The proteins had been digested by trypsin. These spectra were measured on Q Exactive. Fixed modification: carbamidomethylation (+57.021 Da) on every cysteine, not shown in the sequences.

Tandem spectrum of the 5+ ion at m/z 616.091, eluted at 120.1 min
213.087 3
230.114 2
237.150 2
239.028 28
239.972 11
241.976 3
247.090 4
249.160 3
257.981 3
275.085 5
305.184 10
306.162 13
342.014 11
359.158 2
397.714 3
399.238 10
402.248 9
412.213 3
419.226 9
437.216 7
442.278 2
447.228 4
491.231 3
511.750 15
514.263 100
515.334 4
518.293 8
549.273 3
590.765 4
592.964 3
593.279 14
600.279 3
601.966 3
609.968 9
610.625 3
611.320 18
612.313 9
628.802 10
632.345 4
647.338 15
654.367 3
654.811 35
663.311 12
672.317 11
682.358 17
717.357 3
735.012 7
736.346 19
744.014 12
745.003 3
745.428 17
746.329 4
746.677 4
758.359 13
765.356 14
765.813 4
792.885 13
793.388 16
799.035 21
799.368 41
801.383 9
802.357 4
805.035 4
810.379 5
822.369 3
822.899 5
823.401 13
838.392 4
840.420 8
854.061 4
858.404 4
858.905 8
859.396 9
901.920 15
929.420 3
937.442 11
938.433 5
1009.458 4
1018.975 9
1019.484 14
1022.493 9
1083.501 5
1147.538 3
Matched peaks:
m/z 305.184: y3
m/z 419.226: y4
m/z 518.293: y5
m/z 647.338: y6
m/z 654.811: y12++
m/z 736.346: y13++
m/z 792.885: y14++
m/z 858.404: y15++
m/z 901.920: y16++
m/z 937.442: y17++
m/z 1018.975: y18++
m/z 1083.501: y19++
m/z 1147.538: y21++
m/z 399.238: b3
m/z 514.263: b4
m/z 611.320: b5
m/z 306.162: b5++
m/z 682.358: b6
m/z 840.420: b8
m/z 823.401: b8-NH3
m/z 447.228: b9-H2O++
m/z 1022.493: b10-H2O
m/z 511.750: b10-H2O++
m/z 593.279: b11-H2O++
m/z 628.802: b12-H2O++
m/z 672.317: b13-H2O++
m/z 213.087: int. DP
m/z 230.114: int. ATG
m/z 359.158: int. TGAE
m/z 793.388: y14++ 13C
m/z 858.905: y15++ 13C
m/z 1019.484: y18++ 13C
Peptide matches: {"RLEDPATGAEYASMLYPIVNAEEVNTGK + a calcium ion in place of two protons (+37.947 Da) (site open)": "90%"}
Neutral mass: 3075.419 Da